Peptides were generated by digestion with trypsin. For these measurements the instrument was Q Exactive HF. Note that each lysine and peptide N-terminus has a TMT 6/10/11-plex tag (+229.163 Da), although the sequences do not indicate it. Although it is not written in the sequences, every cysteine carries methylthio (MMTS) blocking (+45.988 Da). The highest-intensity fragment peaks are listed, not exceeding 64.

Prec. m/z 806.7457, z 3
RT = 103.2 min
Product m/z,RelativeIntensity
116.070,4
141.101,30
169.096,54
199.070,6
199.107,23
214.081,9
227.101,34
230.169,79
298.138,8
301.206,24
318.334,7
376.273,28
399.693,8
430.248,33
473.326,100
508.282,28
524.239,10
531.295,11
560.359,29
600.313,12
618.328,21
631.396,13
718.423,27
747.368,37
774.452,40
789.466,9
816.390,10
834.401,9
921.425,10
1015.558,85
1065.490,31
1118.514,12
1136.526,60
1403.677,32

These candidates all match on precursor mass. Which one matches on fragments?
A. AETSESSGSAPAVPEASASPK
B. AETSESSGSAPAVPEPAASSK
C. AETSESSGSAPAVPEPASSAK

Answer: A

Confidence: 0.99
Marked peaks: 141.10 (internal-AP-CO); 169.10 (internal-AP); 199.11 (internal-PE-CO); 227.10 (internal-PE); 230.17 (tag ion); 298.14 (internal-PEA); 301.21 (b(1)); 376.27 (y(1)); 430.25 (b(2)); 473.33 (y(2)); 508.28 (y(8)(2+)); 531.30 (b(3)); 560.36 (y(3)); 600.31 (b(4)-H2O); 618.33 (b(4)); 631.40 (y(4)); 718.42 (y(5)); 747.37 (b(5)); 789.47 (y(6)); 816.39 (b(6)-H2O); 834.40 (b(6)); 921.43 (b(7)); 1015.56 (y(8)); 1065.49 (b(9)); 1118.51 (b(10)-H2O); 1136.53 (b(10)); 1403.68 (b(13))